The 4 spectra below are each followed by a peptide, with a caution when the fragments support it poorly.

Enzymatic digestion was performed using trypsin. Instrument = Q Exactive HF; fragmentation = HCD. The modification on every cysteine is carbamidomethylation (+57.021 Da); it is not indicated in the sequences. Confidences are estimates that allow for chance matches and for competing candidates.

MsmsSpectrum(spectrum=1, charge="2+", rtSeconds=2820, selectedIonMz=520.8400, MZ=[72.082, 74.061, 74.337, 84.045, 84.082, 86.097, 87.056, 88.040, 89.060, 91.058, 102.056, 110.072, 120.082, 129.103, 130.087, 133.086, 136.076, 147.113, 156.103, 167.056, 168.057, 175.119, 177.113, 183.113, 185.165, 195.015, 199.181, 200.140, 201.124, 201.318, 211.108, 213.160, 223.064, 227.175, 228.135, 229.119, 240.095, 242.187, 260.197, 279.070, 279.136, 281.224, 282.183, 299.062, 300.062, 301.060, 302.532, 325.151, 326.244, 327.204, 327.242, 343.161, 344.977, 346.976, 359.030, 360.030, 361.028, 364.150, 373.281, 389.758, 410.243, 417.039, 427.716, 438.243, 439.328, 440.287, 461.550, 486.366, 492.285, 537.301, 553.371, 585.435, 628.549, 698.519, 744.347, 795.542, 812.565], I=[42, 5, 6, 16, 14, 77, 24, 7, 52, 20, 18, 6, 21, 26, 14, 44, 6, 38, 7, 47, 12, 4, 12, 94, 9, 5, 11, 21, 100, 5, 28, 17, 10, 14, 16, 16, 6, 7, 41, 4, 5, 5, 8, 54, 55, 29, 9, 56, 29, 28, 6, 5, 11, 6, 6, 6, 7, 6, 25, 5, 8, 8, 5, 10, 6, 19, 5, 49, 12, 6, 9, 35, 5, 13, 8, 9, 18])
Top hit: EVNLVLLLK (prob. 0.99)
Explained intensity: 50%; Neutral mass: 1039.665 Da
Fragment annotation:
* 147.113 = y1
* 260.197 = y2
* 373.281 = y3
* 486.366 = y4
* 585.435 = y5
* 698.519 = y6
* 812.565 = y7
* 229.119 = b2
* 343.161 = b3
* 129.103 = y1-H2O
* 130.087 = y1-NH3
* 242.187 = y2-H2O
* 795.542 = y7-NH3
* 211.108 = b2-H2O
* 325.151 = b3-H2O
* 537.301 = b5-H2O
* 102.056 = a1
* 201.124 = a2
* 326.244 = internal-LVL
* 327.204 = internal-VNL
* 439.328 = internal-LVLL
* 440.287 = internal-NLVL
* 72.082 = imm V
* 84.045 = imm E-H2O
* 84.082 = imm K-NH3
* 86.097 = imm L/I
* 87.056 = imm N

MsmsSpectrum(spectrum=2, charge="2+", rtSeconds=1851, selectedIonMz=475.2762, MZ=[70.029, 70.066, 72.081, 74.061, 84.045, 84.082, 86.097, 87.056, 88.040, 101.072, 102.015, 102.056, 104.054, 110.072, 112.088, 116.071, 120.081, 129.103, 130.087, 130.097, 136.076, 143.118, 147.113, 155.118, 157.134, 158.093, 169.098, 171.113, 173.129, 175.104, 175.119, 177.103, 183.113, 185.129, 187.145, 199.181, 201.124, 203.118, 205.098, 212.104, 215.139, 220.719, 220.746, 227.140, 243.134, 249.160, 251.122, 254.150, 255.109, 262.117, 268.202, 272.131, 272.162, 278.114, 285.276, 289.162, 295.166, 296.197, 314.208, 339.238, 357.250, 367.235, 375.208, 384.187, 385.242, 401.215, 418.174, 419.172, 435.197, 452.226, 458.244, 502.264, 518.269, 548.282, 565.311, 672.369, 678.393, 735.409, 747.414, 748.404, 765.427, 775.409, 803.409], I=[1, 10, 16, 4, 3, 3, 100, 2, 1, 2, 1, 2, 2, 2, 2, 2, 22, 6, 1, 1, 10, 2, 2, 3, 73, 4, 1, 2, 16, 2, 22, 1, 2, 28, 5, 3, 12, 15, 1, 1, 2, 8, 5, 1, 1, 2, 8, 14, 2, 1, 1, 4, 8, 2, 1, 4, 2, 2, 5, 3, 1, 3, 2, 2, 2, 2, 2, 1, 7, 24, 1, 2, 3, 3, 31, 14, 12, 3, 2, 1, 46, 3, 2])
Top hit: ALSLIYNR (prob. 0.99)
Explained intensity: 69%; Neutral mass: 948.538 Da
Fragment annotation:
* 175.119 = y1
* 289.162 = y2
* 452.226 = y3
* 565.311 = y4
* 678.393 = y5
* 765.427 = y6
* 185.129 = b2
* 272.162 = b3
* 385.242 = b4
* 158.093 = y1-NH3
* 435.197 = y3-NH3
* 548.282 = y4-NH3
* 747.414 = y6-H2O
* 748.404 = y6-NH3
* 254.150 = b3-H2O
* 367.235 = b4-H2O
* 157.134 = a2
* 357.250 = a4
* 173.129 = internal-LS-CO
* 183.113 = internal-LS-H2O
* 201.124 = internal-LS
* 278.114 = internal-YN
* 296.197 = internal-LSL-H2O
* 314.208 = internal-LSL
* 86.097 = imm L/I
* 87.056 = imm N
* 112.088 = imm R-NH3
* 136.076 = imm Y

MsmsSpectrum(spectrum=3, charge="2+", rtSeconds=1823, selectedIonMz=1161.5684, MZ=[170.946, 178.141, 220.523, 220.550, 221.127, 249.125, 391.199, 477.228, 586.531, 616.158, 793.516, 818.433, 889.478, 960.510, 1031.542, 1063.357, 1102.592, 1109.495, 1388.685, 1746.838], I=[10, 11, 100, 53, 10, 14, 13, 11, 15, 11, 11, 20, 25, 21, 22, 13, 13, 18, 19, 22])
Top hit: TFVEVDENGTQAAAATGAVVSER (prob. 0.90)
Explained intensity: 39%; Neutral mass: 2321.122 Da
Fragment annotation:
* 391.199 = y3
* 818.433 = y8
* 889.478 = y9
* 960.510 = y10
* 1031.542 = y11
* 1102.592 = y12
* 1746.838 = y18
* 249.125 = b2
* 477.228 = b4
* 221.127 = a2

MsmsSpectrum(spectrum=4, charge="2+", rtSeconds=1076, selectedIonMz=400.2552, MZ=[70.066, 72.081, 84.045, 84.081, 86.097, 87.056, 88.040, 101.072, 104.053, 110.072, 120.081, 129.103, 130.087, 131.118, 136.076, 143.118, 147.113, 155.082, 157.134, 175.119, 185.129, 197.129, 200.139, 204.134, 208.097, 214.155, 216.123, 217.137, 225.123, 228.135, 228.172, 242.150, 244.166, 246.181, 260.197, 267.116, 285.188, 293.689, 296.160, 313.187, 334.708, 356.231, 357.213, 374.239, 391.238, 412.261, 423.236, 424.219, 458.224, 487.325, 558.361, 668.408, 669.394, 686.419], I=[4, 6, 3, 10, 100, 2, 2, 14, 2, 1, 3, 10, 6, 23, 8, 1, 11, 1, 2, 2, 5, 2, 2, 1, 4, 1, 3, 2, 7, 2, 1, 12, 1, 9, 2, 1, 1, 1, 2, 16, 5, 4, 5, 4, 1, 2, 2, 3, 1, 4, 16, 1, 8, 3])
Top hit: LQAQVLK (prob. 0.80)
Neutral mass: 798.496 Da
Fragment annotation:
* 147.113 = y1
* 260.197 = y2
* 487.325 = y4
* 244.166 = y4++
* 558.361 = y5
* 686.419 = y6
* 242.150 = b2
* 313.187 = b3
* 129.103 = y1-H2O
* 130.087 = y1-NH3
* 669.394 = y6-NH3
* 225.123 = b2-NH3
* 296.160 = b3-NH3
* 423.236 = b4-H2O
* 424.219 = b4-NH3
* 214.155 = a2
* 200.139 = internal-QV-CO
* 228.135 = internal-QV
* 72.081 = imm V
* 84.045 = imm Q-NH3
* 84.081 = imm K-NH3
* 86.097 = imm L/I
* 101.072 = imm Q